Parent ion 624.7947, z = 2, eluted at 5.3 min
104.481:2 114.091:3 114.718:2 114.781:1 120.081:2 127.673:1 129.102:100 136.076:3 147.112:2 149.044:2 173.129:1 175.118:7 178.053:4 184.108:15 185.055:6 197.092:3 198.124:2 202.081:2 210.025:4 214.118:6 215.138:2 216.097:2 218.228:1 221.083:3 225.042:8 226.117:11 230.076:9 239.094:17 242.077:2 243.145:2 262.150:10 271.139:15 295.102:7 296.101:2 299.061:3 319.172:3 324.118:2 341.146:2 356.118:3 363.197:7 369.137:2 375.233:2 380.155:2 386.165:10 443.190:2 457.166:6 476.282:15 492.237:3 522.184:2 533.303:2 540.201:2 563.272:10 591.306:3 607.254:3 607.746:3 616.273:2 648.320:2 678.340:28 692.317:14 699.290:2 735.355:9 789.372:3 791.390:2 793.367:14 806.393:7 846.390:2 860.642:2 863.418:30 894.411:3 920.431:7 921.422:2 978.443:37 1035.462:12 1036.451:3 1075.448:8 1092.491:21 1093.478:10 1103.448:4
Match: (+57.02)-VNDGQSDTISR
Chance of being right: 0.80
Ion assignments: 129.102 = a1, 175.118 = y1, 202.081 = int. ND-CO, 215.138 = int. TI, 216.097 = int. QS, 230.076 = int. ND, 243.145 = a2, 262.150 = y2, 271.139 = b2, 369.137 = b3-NH3, 375.233 = y3, 386.165 = b3, 443.190 = b4, 476.282 = y4, 591.306 = y5, 616.273 = precursor-NH3++, 678.340 = y6, 789.372 = y7-NH3, 806.393 = y7, 846.390 = y8-NH3, 863.418 = y8, 978.443 = y9, 1092.491 = y10

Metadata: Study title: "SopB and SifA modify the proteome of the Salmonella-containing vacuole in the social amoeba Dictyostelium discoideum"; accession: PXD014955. Species in the dataset: Dictyostelium discoideum and Salmonella enterica subsp. enterica serovar Typhimurium str. 14028S. The sample: fraction: gel slice 1. The digesting enzyme was trypsin. Peptides were fragmented with HCD and the spectra were recorded on Q Exactive.